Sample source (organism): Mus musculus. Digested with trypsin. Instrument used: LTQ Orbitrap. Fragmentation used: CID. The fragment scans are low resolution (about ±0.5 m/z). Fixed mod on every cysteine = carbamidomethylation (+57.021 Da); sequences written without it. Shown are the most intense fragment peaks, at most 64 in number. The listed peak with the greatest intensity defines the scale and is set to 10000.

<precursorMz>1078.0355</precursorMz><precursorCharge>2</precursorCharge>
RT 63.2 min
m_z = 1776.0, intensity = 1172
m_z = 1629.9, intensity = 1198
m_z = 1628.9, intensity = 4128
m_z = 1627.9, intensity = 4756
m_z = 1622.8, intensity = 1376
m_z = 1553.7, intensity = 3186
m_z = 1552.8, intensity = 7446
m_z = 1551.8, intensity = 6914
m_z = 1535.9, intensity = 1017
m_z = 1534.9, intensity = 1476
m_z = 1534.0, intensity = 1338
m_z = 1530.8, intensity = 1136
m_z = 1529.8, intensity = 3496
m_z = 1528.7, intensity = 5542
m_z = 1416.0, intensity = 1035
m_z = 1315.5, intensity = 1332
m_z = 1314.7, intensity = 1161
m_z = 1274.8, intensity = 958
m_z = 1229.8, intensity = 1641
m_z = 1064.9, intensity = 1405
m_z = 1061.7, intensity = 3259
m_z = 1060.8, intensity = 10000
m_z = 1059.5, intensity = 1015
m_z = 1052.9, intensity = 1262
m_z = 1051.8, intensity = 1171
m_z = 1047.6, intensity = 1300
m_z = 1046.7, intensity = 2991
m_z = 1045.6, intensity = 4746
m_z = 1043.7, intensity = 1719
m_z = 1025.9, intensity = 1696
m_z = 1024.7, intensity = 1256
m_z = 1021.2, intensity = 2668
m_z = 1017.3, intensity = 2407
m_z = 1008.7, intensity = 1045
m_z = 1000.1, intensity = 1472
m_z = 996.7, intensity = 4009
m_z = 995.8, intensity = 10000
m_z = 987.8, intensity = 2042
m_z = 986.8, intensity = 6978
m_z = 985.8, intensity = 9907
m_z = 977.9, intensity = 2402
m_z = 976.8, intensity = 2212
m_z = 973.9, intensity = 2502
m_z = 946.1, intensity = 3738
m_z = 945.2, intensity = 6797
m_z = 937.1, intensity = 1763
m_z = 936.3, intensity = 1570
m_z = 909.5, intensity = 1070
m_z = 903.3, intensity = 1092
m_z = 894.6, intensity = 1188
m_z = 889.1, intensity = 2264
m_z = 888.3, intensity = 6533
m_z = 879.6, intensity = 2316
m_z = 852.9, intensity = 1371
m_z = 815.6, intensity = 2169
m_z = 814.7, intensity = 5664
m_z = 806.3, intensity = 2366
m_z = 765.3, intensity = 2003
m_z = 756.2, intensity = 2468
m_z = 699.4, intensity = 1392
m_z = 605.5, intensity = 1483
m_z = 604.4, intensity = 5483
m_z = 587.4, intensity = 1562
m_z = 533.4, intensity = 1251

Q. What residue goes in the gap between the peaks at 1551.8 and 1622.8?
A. That is a gap of 71.0, so it matches alanine (A) (residue mass 71.0).

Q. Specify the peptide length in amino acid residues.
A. Number of residues: 19.

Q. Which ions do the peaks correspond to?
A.
y(13)	1551.8
y(14)	1622.8
y(16)^2	937.1
y(17)^2	985.8
y(18)^2	1021.2
b(5)	533.4
b(6)	604.4
b(12)	1314.7
b(14)	1528.7
b(15)	1627.9
b(15)^2	814.7
b(17)^2	945.2
b(18)^2	995.8
b(6)-NH3	587.4
b(6) M+1	605.5
b(14) M+1	1529.8
y(13) M+1	1552.8
b(15) M+1	1628.9

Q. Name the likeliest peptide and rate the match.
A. NAPLHAPPSEHYTIVFNTF
Confidence in the match: very high, 99%

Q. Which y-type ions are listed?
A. y13, y14, y16, y17 and y18.

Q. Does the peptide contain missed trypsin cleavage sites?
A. No, none.

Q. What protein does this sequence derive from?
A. Plasma membrane calcium-transporting ATPase 1 (Atp2b1, G5E829), residues 961 to 979.

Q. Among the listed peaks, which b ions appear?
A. b5, b6, b12, b14, b15, b17 and b18.